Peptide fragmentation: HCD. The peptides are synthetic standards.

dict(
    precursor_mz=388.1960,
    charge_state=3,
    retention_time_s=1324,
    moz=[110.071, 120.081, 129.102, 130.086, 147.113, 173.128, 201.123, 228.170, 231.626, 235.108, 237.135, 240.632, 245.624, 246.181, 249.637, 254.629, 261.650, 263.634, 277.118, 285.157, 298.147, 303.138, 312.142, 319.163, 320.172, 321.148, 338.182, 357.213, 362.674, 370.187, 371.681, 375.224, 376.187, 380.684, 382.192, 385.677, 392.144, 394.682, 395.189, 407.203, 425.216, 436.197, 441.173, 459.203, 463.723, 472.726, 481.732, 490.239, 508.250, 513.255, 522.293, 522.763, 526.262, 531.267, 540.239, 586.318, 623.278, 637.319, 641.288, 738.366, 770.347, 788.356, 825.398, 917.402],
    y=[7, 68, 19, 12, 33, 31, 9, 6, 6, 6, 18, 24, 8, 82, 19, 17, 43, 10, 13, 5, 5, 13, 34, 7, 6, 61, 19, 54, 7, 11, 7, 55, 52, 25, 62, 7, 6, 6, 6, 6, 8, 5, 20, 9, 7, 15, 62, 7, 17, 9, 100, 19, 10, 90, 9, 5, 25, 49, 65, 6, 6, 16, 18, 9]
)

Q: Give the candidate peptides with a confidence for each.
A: TVHSTDFEVK [confident]

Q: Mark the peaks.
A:
  147.113 y1
  246.181 y2
  375.224 y3
  522.293 y4
  261.650 y4++
  637.319 y5
  319.163 y5++
  738.366 y6
  825.398 y7
  481.732 y8++
  531.267 y9++
  201.123 b2
  338.182 b3
  425.216 b4
  526.262 b5
  263.634 b5++
  641.288 b6
  321.148 b6++
  788.356 b7
  394.682 b7++
  917.402 b8
  459.203 b8++
  129.102 y1-H2O
  130.086 y1-NH3
  228.170 y2-H2O
  357.213 y3-H2O
  472.726 y8-H2O++
  320.172 b3-H2O
  407.203 b4-H2O
  508.250 b5-H2O
  254.629 b5-H2O++
  623.278 b6-H2O
  312.142 b6-H2O++
  770.347 b7-H2O
  385.677 b7-H2O++
  173.128 a2
  382.192 precursor-H2O+++
  237.135 internal VH
  277.118 internal FE
  376.187 internal FEV
  392.144 internal DFE
  441.173 internal HSTD
  110.071 immonium H
  120.081 immonium F

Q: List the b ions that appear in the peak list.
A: b2, b3, b4, b5, b6, b7 and b8.

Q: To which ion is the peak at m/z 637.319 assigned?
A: Ion y5 is the peak at m/z 637.319: the last 5 residues (DFEVK), charge 1+.